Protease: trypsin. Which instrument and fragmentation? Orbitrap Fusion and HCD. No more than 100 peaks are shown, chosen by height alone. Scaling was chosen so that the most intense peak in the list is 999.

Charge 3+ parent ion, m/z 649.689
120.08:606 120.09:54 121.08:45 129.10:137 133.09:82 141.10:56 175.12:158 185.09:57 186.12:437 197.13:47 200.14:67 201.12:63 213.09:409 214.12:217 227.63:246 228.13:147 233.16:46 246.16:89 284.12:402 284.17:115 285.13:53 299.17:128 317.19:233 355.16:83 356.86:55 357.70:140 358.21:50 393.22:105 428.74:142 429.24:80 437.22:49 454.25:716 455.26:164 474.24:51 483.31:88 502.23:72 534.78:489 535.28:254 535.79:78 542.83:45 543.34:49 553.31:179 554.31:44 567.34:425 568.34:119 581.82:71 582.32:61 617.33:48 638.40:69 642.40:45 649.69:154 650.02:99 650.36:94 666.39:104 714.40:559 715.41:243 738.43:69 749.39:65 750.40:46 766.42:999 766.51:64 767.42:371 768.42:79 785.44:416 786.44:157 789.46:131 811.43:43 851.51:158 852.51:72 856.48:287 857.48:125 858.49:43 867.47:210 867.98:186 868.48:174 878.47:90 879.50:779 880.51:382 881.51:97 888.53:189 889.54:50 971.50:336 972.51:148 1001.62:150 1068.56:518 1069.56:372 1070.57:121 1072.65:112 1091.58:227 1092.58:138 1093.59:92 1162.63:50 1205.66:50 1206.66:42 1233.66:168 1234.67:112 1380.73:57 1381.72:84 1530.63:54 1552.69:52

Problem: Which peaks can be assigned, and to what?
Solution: 175.12: y1 +R; 246.16: y2 +A; 317.19: y3 +A; 454.25: y4 +H; 227.63: y4(2+); 567.34: y5 +I; 284.17: y5(2+); 714.40: y6 +F; 357.70: y6(2+); 785.44: y7 +A; 393.22: y7(2+); 856.48: y8 +A; 428.74: y8(2+); 971.50: y9 +D; 1068.56: y10 +P; 534.78: y10(2+); 867.47: y16(2+); 214.12: b2 +NV; 483.31: b4 +LR; 766.42: b7 +PGE; 879.50: b8 +I; 1091.58: b10 +PD; 1162.63: b11 +A; 581.82: b11(2+); 1233.66: b12 +A; 617.33: b12(2+); 1380.73: b13 +F; 437.22: y4-NH3; 749.39: b7-NH3; 186.12: a2; 738.43: a7; 851.51: a8; 1205.66: a12; 649.69: precursor(3+); 185.09: PD-CO internal; 213.09: PD internal; 284.12: PGE internal; 355.16: PDAA internal; 502.23: PDAAF internal; 120.08: imm. F; 121.08: imm. F M+1; 228.13: y4(2+) M+1; 285.13: PGE internal M+1; 358.21: y6(2+) M+1; 429.24: y8(2+) M+1; 455.26: y4 M+1; 535.28: y10(2+) M+1; 535.79: y10(2+) M+2; 568.34: y5 M+1; 582.32: b11(2+) M+1; 650.02: precursor(3+) M+1; 650.36: precursor(3+) M+2; 715.41: y6 M+1; 750.40: b7-NH3 M+1; 767.42: b7 M+1; 768.42: b7 M+2; 786.44: y7 M+1; 852.51: a8 M+1; 857.48: y8 M+1; 858.49: y8 M+2; 867.98: y16(2+) M+1; 868.48: y16(2+) M+2; 880.51: b8 M+1; 881.51: b8 M+2; 972.51: y9 M+1; 1069.56: y10 M+1; 1070.57: y10 M+2; 1092.58: b10 M+1; 1093.59: b10 M+2; 1206.66: a12 M+1; 1234.67: b12 M+1; 1381.72: b13 M+1

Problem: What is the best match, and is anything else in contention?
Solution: NVLRPGEIPDAAFIHAAR
Conf.: confident

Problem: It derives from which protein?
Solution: PAX3- and PAX7-binding protein 1 (PAXBP1, Q9Y5B6), residues 212 to 229.

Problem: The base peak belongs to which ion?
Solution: m/z 766.42 is identified as b7, representing the first 7 residues (NVLRPGE), charge 1+.

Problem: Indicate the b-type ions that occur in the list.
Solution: b2, b4, b7, b8, b10, b11, b12 and b13.